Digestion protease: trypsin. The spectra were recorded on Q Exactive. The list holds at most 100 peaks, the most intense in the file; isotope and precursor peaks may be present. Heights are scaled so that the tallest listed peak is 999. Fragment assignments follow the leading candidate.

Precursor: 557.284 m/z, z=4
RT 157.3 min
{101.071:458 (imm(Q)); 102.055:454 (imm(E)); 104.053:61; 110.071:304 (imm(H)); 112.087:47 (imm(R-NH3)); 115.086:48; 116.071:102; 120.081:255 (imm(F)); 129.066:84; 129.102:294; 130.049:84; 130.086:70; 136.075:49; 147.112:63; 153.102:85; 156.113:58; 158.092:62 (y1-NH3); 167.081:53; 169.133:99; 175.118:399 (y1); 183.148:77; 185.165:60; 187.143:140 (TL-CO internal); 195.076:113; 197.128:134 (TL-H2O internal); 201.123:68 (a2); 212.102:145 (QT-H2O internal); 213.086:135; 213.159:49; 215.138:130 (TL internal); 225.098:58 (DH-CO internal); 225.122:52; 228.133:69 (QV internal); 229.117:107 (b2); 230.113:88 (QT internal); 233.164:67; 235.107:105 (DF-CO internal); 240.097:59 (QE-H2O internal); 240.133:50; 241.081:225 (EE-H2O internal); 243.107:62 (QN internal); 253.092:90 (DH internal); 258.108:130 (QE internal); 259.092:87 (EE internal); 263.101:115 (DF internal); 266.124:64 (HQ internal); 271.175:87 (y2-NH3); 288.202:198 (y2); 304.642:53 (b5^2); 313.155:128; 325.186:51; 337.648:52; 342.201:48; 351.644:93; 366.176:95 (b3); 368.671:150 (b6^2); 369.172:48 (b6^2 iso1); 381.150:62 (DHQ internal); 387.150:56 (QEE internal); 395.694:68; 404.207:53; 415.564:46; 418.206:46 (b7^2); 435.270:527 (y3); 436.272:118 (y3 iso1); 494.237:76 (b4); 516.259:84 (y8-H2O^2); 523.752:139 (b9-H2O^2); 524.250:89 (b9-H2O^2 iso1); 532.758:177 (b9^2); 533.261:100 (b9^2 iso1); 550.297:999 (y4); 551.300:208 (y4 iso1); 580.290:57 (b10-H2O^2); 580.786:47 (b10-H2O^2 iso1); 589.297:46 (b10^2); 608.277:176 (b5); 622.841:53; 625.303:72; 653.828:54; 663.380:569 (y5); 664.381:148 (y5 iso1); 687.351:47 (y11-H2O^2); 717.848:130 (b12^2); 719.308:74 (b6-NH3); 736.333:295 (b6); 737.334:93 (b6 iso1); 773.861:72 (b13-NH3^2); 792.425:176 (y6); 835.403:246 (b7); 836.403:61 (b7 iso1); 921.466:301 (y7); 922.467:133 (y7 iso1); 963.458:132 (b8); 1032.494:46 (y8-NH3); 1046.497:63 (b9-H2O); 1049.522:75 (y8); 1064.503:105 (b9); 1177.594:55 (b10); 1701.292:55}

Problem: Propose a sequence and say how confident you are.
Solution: IDHQNQVQTLQEEIDFIR (99%)

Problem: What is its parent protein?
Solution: Bm3908 (Bm3908, A0A0H5SA23), residues 224 to 241 (other genes whose proteins hold it: 1).